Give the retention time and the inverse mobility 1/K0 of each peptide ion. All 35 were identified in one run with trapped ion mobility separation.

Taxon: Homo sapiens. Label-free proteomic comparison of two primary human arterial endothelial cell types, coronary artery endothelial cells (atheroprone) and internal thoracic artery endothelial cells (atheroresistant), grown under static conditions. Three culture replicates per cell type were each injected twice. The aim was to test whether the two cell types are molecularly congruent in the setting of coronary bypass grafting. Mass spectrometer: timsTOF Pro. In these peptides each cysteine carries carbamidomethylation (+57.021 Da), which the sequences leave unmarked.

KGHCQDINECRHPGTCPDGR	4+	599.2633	6.3	0.862
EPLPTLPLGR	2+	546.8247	26.2	0.859
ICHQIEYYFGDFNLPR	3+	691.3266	32.9	0.889
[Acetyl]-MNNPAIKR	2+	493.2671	11.0	0.871
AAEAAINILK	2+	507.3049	20.4	0.864
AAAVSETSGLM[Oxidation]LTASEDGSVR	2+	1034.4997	38.2	1.190
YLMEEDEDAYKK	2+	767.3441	13.5	1.037
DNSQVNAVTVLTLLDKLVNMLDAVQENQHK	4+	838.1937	47.6	1.048
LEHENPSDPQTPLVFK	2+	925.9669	19.5	1.128
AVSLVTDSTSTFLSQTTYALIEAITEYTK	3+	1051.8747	47.6	1.101
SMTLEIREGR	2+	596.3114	19.4	0.960
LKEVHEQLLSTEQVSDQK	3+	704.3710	14.3	0.910
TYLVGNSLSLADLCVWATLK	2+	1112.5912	44.9	1.259
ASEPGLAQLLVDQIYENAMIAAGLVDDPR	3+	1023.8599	47.4	1.215
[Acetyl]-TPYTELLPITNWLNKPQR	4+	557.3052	32.8	0.878
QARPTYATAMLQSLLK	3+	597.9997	33.8	0.910
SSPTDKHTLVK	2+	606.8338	6.4	0.920
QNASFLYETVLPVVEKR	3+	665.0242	33.5	0.967
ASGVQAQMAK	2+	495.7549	7.6	0.855
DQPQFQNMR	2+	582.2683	12.9	0.903
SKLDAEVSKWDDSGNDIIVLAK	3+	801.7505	28.2	0.964
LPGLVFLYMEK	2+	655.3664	38.6	0.983
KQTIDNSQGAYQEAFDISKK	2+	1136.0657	18.0	1.230
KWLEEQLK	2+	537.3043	14.8	0.900
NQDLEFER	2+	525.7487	13.4	0.872
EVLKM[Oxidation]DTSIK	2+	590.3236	20.6	0.941
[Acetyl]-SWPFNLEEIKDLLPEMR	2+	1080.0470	47.5	1.264
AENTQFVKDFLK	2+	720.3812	24.8	1.063
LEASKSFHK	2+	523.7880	11.8	0.893
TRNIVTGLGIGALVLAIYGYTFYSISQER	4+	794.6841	40.8	1.042
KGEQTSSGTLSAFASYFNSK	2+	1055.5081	29.9	1.204
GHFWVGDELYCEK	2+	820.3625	24.2	1.071
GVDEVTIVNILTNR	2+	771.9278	36.7	1.073
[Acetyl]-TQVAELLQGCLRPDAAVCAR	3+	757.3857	30.1	1.028
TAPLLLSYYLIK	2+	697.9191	39.3	1.051